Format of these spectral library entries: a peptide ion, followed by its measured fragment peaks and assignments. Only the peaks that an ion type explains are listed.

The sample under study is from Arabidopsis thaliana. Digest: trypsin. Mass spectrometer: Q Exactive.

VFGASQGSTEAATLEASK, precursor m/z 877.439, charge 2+
120.082 43 immonium F
129.103 10 y1-H2O
147.114 12 y1
198.088 9 internal-SQ-H2O
205.098 17 internal-FG
216.099 24 internal-SQ
219.150 57 a2
234.146 19 y2
247.145 40 b2
304.167 82 b3
305.183 32 y3
347.210 16 a4
375.204 14 b4
416.218 9 y4-H2O
434.227 29 y4
444.226 10 b5-H2O
547.313 22 y5
648.360 35 y6
719.399 28 y7
790.435 36 y8
919.477 25 y9
1020.528 29 y10
1107.562 35 y11
1146.567 12 y12-H2O
1164.578 100 y12
1275.615 21 y13-NH3
1292.639 20 y13
1379.673 45 y14
1507.726 24 y16
Probability: 99%

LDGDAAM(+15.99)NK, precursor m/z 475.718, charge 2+
129.103 100 y1-H2O
130.087 31 y1-NH3
147.114 68 y1
201.124 96 a2
229.120 87 b2
258.146 19 a3
261.157 32 y2
344.196 16 y3-CH4SO
408.193 27 y3
415.232 21 y4-CH4SO
479.231 27 y4
486.270 33 y5-CH4SO
550.269 48 y5
658.320 60 y7-CH4SO
722.319 63 y7
773.347 52 y8-CH4SO
819.333 12 y8-H2O
837.346 61 y8
Probability: 99%